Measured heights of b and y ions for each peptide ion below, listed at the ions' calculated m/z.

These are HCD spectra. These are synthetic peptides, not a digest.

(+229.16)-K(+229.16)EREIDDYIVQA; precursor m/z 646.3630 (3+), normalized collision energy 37
```
218.11 (6) = y2
317.18 (1) = y3
436.79 (1) = b3²⁺
501.31 (3) = b4²⁺
557.85 (1) = b5²⁺
615.37 (16) = b6²⁺
672.88 (100) = b7²⁺
754.41 (37) = b8²⁺
810.95 (10) = b9²⁺
860.49 (1) = b10²⁺
1344.75 (2) = b7
```

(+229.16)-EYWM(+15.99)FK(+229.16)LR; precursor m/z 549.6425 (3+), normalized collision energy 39
```
175.12 (100) = y1
288.20 (11) = y2
323.23 (7) = y3²⁺
359.21 (56) = b1
396.77 (22) = y4²⁺
470.29 (2) = y5²⁺
522.28 (74) = b2
563.33 (2) = y6²⁺
644.86 (4) = y7²⁺
645.46 (3) = y3
680.36 (59) = b6²⁺
708.36 (33) = b3
736.90 (8) = b7²⁺
792.53 (3) = y4
855.39 (4) = b4
```

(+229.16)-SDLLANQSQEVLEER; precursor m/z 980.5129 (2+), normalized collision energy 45
```
175.12 (29) = y1
304.16 (20) = y2
317.20 (11) = b1
432.23 (100) = b2
545.31 (36) = b3
645.36 (5) = y5
658.40 (25) = b4
729.43 (13) = b5
774.40 (1) = y6
843.48 (6) = b6
971.54 (2) = b7
989.49 (1) = y8
1058.57 (1) = b8
```

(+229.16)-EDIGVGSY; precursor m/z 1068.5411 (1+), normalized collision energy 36
```
182.08 (1) = y1
359.21 (14) = b1
474.24 (100) = b2
587.32 (14) = b3
644.35 (37) = b4
743.41 (7) = b5
800.44 (5) = b6
887.47 (2) = b7
```

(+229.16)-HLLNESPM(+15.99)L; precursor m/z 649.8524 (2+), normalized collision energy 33
```
132.10 (1) = y1
279.14 (17) = y2
354.22 (7) = b4²⁺
367.23 (18) = b1
376.19 (100) = y3
418.75 (12) = b5²⁺
462.26 (18) = b6²⁺
463.22 (8) = y4
480.31 (21) = b2
510.79 (12) = b7²⁺
584.31 (6) = b8²⁺
593.40 (24) = b3
707.44 (20) = b4
836.48 (36) = b5
923.51 (69) = b6
1167.60 (1) = b8
```

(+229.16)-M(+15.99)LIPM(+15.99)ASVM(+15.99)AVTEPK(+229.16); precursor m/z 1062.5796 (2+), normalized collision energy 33
```
376.28 (30) = y1
377.21 (17) = b1
473.33 (100) = y2
490.29 (39) = b2
602.37 (15) = y3
603.37 (84) = b3
703.42 (25) = y4
761.40 (3) = y12²⁺
802.49 (7) = y5
847.46 (2) = b5
873.52 (6) = y6
1020.56 (5) = y7
1206.66 (2) = y9
1521.79 (5) = y12
1522.79 (7) = b12
```

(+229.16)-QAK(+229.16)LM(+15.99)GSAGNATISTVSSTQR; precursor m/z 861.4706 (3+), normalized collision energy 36
```
175.12 (35) = y1
303.18 (8) = y2
358.23 (25) = b1
393.77 (24) = b3²⁺
404.23 (7) = y3
429.27 (12) = b2
450.31 (28) = b4²⁺
491.26 (10) = y4
523.83 (16) = b5²⁺
552.34 (8) = b6²⁺
578.29 (36) = y5
595.85 (15) = b7²⁺
631.37 (17) = b8²⁺
659.88 (12) = b9²⁺
677.36 (18) = y6
716.90 (35) = b10²⁺
752.42 (29) = b11²⁺
778.41 (31) = y7
786.52 (5) = b3
802.95 (44) = b12²⁺
859.49 (13) = b13²⁺
865.44 (100) = y8
899.61 (7) = b4
903.00 (10) = b14²⁺
978.52 (57) = y9
1003.06 (5) = b16²⁺
1046.58 (7) = b17²⁺
1077.57 (5) = y19²⁺
1079.57 (58) = y10
1113.09 (7) = y20²⁺
1150.61 (34) = y11
1204.65 (8) = b20²⁺
1264.65 (18) = y12
1321.67 (34) = y13
1392.71 (19) = y14
1479.74 (9) = y15
1536.76 (16) = y16
```

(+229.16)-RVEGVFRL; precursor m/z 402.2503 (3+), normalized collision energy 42
```
132.10 (14) = y1
193.64 (55) = b1²⁺
288.20 (15) = y2
307.69 (46) = b3²⁺
336.21 (100) = b4²⁺
385.74 (51) = b5²⁺
435.27 (55) = y3
459.27 (18) = b6²⁺
485.34 (6) = b2
534.34 (12) = y4
591.36 (45) = y5
671.40 (27) = b4
720.40 (18) = y6
770.47 (12) = b5
819.47 (10) = y7
```

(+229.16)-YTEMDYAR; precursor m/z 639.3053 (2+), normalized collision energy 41
```
175.12 (83) = y1
246.16 (10) = y2
393.23 (23) = b1
409.22 (100) = y3
494.28 (15) = b2
524.25 (6) = y4
623.32 (45) = b3
655.29 (14) = y5
754.36 (13) = b4
784.33 (5) = y6
869.39 (85) = b5
885.38 (11) = y7
1032.45 (6) = b6
```